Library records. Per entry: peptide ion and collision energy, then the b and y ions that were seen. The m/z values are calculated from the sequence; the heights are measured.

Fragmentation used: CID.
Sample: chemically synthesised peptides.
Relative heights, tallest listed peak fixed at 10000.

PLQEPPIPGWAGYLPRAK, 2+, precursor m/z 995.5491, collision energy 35
339.203 (588)(b(3)+)  374.251 (65)(y(3)+)  468.245 (1567)(b(4)+)  471.304 (980)(y(4)+)  531.298 (95)(y(9)++)  565.298 (499)(b(5)+)  584.388 (522)(y(5)+)  608.335 (246)(y(11)++)  662.351 (92)(b(6)+)  664.877 (70)(y(12)++)
713.404 (193)(y(13)++)  747.451 (976)(y(6)+)  761.930 (7739)(y(14)++)  775.435 (3696)(b(7)+)  804.473 (1378)(y(7)+)  826.451 (289)(y(15)++)  872.488 (392)(b(8)+)  875.510 (927)(y(8)+)  886.978 (281)(b(16)++)  890.481 (623)(y(16)++)
922.496 (844)(b(17)++)  929.509 (312)(b(9)+)  947.023 (560)(y(17)++)  1061.589 (259)(y(9)+)  1115.588 (393)(b(10)+)  1118.611 (586)(y(10)+)  1186.625 (1146)(b(11)+)  1215.663 (10000)(y(11)+)  1243.647 (233)(b(12)+)  1328.747 (214)(y(12)+)
1406.710 (488)(b(13)+)  1425.800 (1244)(y(13)+)  1519.794 (1047)(b(14)+)  1522.853 (7686)(y(14)+)  1616.847 (61)(b(15)+)  1651.896 (688)(y(15)+)  1772.948 (20)(b(16)+)  1779.954 (71)(y(16)+)  1843.985 (20)(b(17)+)  1893.038 (4)(y(17)+)

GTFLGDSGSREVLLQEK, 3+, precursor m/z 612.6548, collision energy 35
259.153 (25)(y(4)++)  276.155 (52)(y(2)+)  306.145 (489)(b(3)+)  315.695 (39)(y(5)++)  365.229 (59)(y(6)++)  404.214 (193)(y(3)+)  419.229 (1036)(b(4)+)  476.250 (253)(b(5)+)  489.736 (99)(b(10)++)  507.801 (68)(y(8)++)
517.298 (756)(y(4)+)  551.317 (57)(y(9)++)  554.257 (827)(b(11)++)  579.828 (262)(y(10)++)  591.277 (530)(b(6)+)  603.791 (1541)(b(12)++)  623.344 (726)(y(11)++)  630.382 (1293)(y(5)+)  660.333 (807)(b(13)++)  678.309 (112)(b(7)+)
680.857 (872)(y(12)++)  709.368 (10000)(y(13)++)  716.875 (504)(b(14)++)  729.451 (322)(y(6)+)  735.331 (66)(b(8)+)  765.910 (3057)(y(14)++)  780.904 (333)(b(15)++)  822.363 (79)(b(9)+)  839.444 (2883)(y(15)++)  845.426 (347)(b(16)++)
858.493 (136)(y(7)+)  889.968 (3)(y(16)++)  978.464 (46)(b(10)+)  1014.594 (24)(y(8)+)  1101.626 (8)(y(9)+)  1107.506 (98)(b(11)+)  1206.575 (19)(b(12)+)  1319.659 (7)(b(13)+)

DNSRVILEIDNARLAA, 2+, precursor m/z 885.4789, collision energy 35
274.176 (13)(y(3)+)  317.109 (19)(b(3)+)  422.238 (43)(y(8)++)  430.277 (83)(y(4)+)  464.248 (27)(b(8)++)  473.210 (227)(b(4)+)  486.759 (10)(y(9)++)  501.314 (179)(y(5)+)  543.301 (48)(y(10)++)  572.279 (123)(b(5)+)
578.304 (27)(b(10)++)  615.357 (4202)(y(6)+)  635.325 (20)(b(11)++)  649.377 (21)(y(12)++)  670.844 (164)(b(12)++)  685.363 (282)(b(6)+)  727.428 (282)(y(13)++)  730.384 (396)(y(7)+)  748.894 (1092)(b(13)++)  770.944 (372)(y(14)++)
798.447 (395)(b(7)+)  805.436 (357)(b(14)++)  827.965 (10000)(y(15)++)  840.955 (1580)(b(15)++)  843.468 (1175)(y(8)+)  927.489 (1108)(b(8)+)  972.511 (566)(y(9)+)  1040.573 (1168)(b(9)+)  1085.595 (657)(y(10)+)  1155.600 (3838)(b(10)+)
1198.679 (588)(y(11)+)  1269.643 (184)(b(11)+)  1297.747 (521)(y(12)+)  1340.680 (132)(b(12)+)  1453.849 (46)(y(13)+)  1496.782 (12)(b(13)+)

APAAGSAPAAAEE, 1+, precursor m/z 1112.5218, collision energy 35
311.171 (102)(b(4)+)  348.140 (49)(y(3)+)  368.193 (167)(b(5)+)  419.177 (278)(y(4)+)  455.225 (595)(b(6)+)  490.214 (269)(y(5)+)  526.262 (1746)(b(7)+)  587.267 (10000)(y(6)+)  623.315 (357)(b(8)+)  658.304 (1914)(y(7)+)
694.352 (1335)(b(9)+)  745.336 (267)(y(8)+)  765.389 (2839)(b(10)+)  802.358 (1111)(y(9)+)  836.426 (2954)(b(11)+)  873.395 (1556)(y(10)+)  944.432 (735)(y(11)+)  965.469 (4709)(b(12)+)  1041.485 (634)(y(12)+)

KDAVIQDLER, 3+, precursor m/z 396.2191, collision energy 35
158.087 (44)(b(3)++)  175.119 (539)(y(1)+)  207.621 (48)(b(4)++)  209.126 (402)(y(3)++)  244.129 (681)(b(2)+)  264.163 (1543)(b(5)++)  266.640 (1085)(y(4)++)  304.162 (2500)(y(2)+)  315.166 (464)(b(3)+)  328.192 (6724)(b(6)++)
330.669 (4810)(y(5)++)  385.706 (2435)(b(7)++)  387.211 (1824)(y(6)++)  414.235 (5674)(b(4)+)  417.246 (2119)(y(3)+)  436.745 (156)(y(7)++)  442.248 (1371)(b(8)++)  472.264 (1138)(y(8)++)  506.769 (438)(b(9)++)  527.319 (5972)(b(5)+)
532.273 (10000)(y(4)+)  655.377 (817)(b(6)+)  660.331 (1908)(y(5)+)  770.404 (532)(b(7)+)  773.415 (26)(y(6)+)  872.484 (8)(y(7)+)  883.488 (8)(b(8)+)  1012.531 (3)(b(9)+)

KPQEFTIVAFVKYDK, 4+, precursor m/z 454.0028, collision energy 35
147.113 (256)(y(1)+)  185.104 (114)(y(4)+++)  213.105 (93)(y(3)++)  218.127 (21)(y(5)+++)  226.155 (564)(b(2)+)  242.132 (159)(b(4)++)  262.140 (31)(y(2)+)  267.150 (35)(y(6)+++)  277.153 (118)(y(4)++)  290.829 (64)(y(7)+++)
315.666 (593)(b(5)++)  323.852 (662)(y(8)+++)  354.214 (195)(b(3)+)  361.546 (2803)(y(9)+++)  366.190 (2900)(b(6)++)  395.229 (1716)(y(10)+++)  400.221 (3447)(y(6)++)  422.732 (1108)(b(7)++)  425.203 (566)(y(3)+)  435.740 (10000)(y(7)++)
463.603 (305)(b(12)+++)  472.266 (426)(b(8)++)  483.256 (952)(b(4)+)  485.274 (7490)(y(8)++)  487.266 (258)(y(12)+++)  507.785 (138)(b(9)++)  517.957 (542)(b(13)+++)  529.952 (1306)(y(13)+++)  541.816 (8032)(y(9)++)  556.299 (2220)(b(14)+++)
562.303 (309)(y(14)+++)  581.319 (213)(b(10)++)  592.340 (3416)(y(10)++)  630.325 (773)(b(5)+)  652.366 (975)(y(5)+)  665.874 (188)(y(11)++)  730.395 (12)(y(12)++)  731.372 (1000)(b(6)+)  776.432 (42)(b(13)++)  794.424 (21)(y(13)++)
799.435 (171)(y(6)+)  844.456 (152)(b(7)+)  870.472 (58)(y(7)+)  969.540 (41)(y(8)+)  1014.562 (4)(b(9)+)  1082.625 (4)(y(9)+)  1161.630 (5)(b(10)+)

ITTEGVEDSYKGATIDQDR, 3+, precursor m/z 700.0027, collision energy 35
215.139 (1995)(b(2)+)  290.146 (140)(y(2)+)  316.187 (173)(b(3)+)  323.661 (138)(y(5)++)  374.185 (856)(y(6)++)  418.204 (1740)(y(3)+)  438.215 (414)(y(8)++)  445.229 (1482)(b(4)+)  502.251 (721)(b(5)+)  502.262 (721)(y(9)++)
533.231 (3914)(y(4)+)  583.794 (1004)(y(10)++)  601.319 (1600)(b(6)+)  627.310 (2141)(y(11)++)  640.804 (540)(b(12)++)  646.315 (2460)(y(5)+)  676.322 (2067)(b(13)++)  684.823 (3679)(y(12)++)  730.362 (534)(b(7)+)  747.363 (3303)(y(6)+)
749.344 (10000)(y(13)++)  783.388 (495)(b(15)++)  798.879 (3625)(y(14)++)  818.400 (1757)(y(7)+)  840.902 (419)(b(16)++)  845.389 (871)(b(8)+)  875.422 (2122)(y(8)+)  891.911 (8540)(y(16)++)  904.931 (436)(b(17)++)  932.421 (391)(b(9)+)
962.445 (793)(b(18)++)  1003.517 (107)(y(9)+)  1095.484 (433)(b(10)+)  1223.579 (356)(b(11)+)  1253.612 (145)(y(11)+)  1280.600 (97)(b(12)+)  1351.638 (477)(b(13)+)  1452.685 (198)(b(14)+)  1497.682 (27)(y(13)+)

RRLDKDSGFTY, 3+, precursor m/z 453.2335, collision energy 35
157.108 (29)(b(2)++)  182.081 (3376)(y(1)+)  271.164 (1215)(b(4)++)  283.129 (2820)(y(2)+)  313.210 (63)(b(2)+)  335.211 (5161)(b(5)++)  392.725 (4666)(b(6)++)  409.190 (45)(y(7)++)  426.294 (362)(b(3)+)  430.197 (56)(y(3)+)
436.241 (228)(b(7)++)  464.752 (427)(b(8)++)  487.219 (240)(y(4)+)  523.245 (22)(y(9)++)  538.286 (10000)(b(9)++)  541.320 (673)(b(4)+)  588.810 (9736)(b(10)++)  669.415 (89)(b(5)+)  689.278 (475)(y(6)+)  784.442 (50)(b(6)+)
817.373 (141)(y(7)+)  1045.484 (17)(y(9)+)

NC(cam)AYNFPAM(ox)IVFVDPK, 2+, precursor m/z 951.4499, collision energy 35
275.081 (236)(b(2)+)  346.118 (886)(b(3)+)  359.193 (1222)(y(3)+)  458.261 (353)(y(4)+)  509.181 (914)(b(4)+)  518.281 (164)(y(9)++)  566.807 (109)(y(10)++)  605.329 (1980)(y(5)+)  623.224 (770)(b(5)+)  640.341 (188)(y(11)++)
697.363 (137)(y(12)++)  704.398 (781)(y(6)+)  770.293 (2590)(b(6)+)  814.413 (173)(y(14)++)  817.482 (1307)(y(7)+)  867.345 (195)(b(7)+)  894.428 (6929)(y(15)++)  938.383 (223)(b(8)+)  964.517 (180)(y(8)+)  1035.554 (262)(y(9)+)
1085.418 (198)(b(9)+)  1132.607 (10000)(y(10)+)  1198.502 (351)(b(10)+)  1279.676 (2712)(y(11)+)  1297.570 (1035)(b(11)+)  1393.718 (2339)(y(12)+)  1444.639 (286)(b(12)+)  1543.707 (1593)(b(13)+)  1556.782 (1072)(y(13)+)  1627.819 (401)(y(14)+)
1658.734 (1733)(b(14)+)  1755.787 (589)(b(15)+)

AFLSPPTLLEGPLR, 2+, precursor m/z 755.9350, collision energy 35
219.113 (217)(b(2)+)  288.203 (72)(y(2)+)  332.197 (576)(b(3)+)  385.256 (143)(y(3)+)  399.248 (3)(y(7)++)  419.229 (1583)(b(4)+)  442.277 (1109)(y(4)+)  449.771 (6)(y(8)++)  498.298 (307)(y(9)++)  516.282 (202)(b(5)+)
546.824 (10000)(y(10)++)  571.320 (729)(y(5)+)  590.340 (2448)(y(11)++)  613.334 (33)(b(6)+)  646.882 (1749)(y(12)++)  684.404 (804)(y(6)+)  714.382 (114)(b(7)+)  720.417 (129)(y(13)++)  797.488 (189)(y(7)+)  827.466 (436)(b(8)+)
898.536 (100)(y(8)+)  940.550 (481)(b(9)+)  995.588 (1038)(y(9)+)  1069.593 (696)(b(10)+)  1092.641 (7612)(y(10)+)  1126.614 (129)(b(11)+)  1179.673 (2241)(y(11)+)  1223.667 (8)(b(12)+)  1292.757 (318)(y(12)+)  1336.751 (91)(b(13)+)